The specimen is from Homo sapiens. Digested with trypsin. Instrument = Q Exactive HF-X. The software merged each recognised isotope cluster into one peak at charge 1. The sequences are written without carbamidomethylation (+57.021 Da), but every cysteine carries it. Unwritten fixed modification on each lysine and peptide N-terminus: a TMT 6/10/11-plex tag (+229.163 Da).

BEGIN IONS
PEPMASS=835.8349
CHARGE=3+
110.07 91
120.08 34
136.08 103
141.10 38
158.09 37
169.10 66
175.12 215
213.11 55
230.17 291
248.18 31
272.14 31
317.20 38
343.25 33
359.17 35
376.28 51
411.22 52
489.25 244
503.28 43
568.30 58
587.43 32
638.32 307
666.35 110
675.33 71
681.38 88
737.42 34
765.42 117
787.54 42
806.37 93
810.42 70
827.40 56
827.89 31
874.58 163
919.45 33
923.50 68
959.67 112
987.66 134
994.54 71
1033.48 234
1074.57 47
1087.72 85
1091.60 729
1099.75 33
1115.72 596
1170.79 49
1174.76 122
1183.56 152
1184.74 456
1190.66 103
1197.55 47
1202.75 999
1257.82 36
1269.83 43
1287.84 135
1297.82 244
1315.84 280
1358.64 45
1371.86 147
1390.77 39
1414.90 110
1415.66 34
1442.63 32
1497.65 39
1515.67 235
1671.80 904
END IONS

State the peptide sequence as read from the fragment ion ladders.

At charge 3+, a precursor m/z of 835.8349 gives a neutral mass of 2504.483 Da.

y ladder as read from the C-terminus, with water plus a proton (19.018) as the base:
y1 175.12: +156.10 = R
y? 568.30: +393.18 = residues not identified by this step
y? 681.38: +113.08 = L/I
y? 810.42: +129.04 = E
y? 923.50: +113.08 = L/I
y? 994.54: +71.04 = A
y? 1091.60: +97.06 = P
y? 1190.66: +99.06 = V
y? 1390.77: +200.11 = a gap consistent with L/I + S, or T + V
Last y ion to MH+: 1114.72 = residues not identified by this step

b series read N-terminus first; origin at a proton (1.007):
b1 587.43: +586.42 = K(+229.16) with the terminal +229.16
b3 787.54: +200.11 = a gap consistent with L/I + S, or T + V
b4 874.58: +87.04 = S
b5 987.66: +113.08 = L/I
b6 1115.72: +128.06 = Q
b7 1202.75: +87.03 = S
b8 1315.84: +113.09 = L/I
b9 1414.90: +99.06 = V

These steps get as far as K(200.11 Da)SLQSLVPALEL(393.18 Da)R, leaving the gaps open. Read L as L or I.

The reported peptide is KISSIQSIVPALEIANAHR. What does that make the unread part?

IS accounts for the 200.11 gap (calc. 200.116).
ANAH accounts for the 393.18 gap (calc. 393.176).
Peptide mass: 2504.484 Da (calculated).

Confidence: 0.99
Peak annotations: y1 at 175.12 | y5 at 568.30 | y6 at 681.38 | y7 at 810.42 | y8 at 923.50 | y9 at 994.54 | y10 at 1091.60 | y11 at 1190.66 | y13 at 1390.77 | b1 at 587.43 | b3 at 787.54 | b4 at 874.58 | b5 at 987.66 | b6 at 1115.72 | b7 at 1202.75 | b8 at 1315.84 | b9 at 1414.90 | y1-NH3 at 158.09 | y10-NH3 at 1074.57 | b7-H2O at 1184.74 | b8-H2O at 1297.82 | a5 at 959.67 | a6 at 1087.72 | a7 at 1174.76 | a8 at 1287.84 | int. PA-CO at 141.10 | int. PA at 169.10 | int. PALE at 411.22 | immonium H at 110.07 | tag ion at 230.17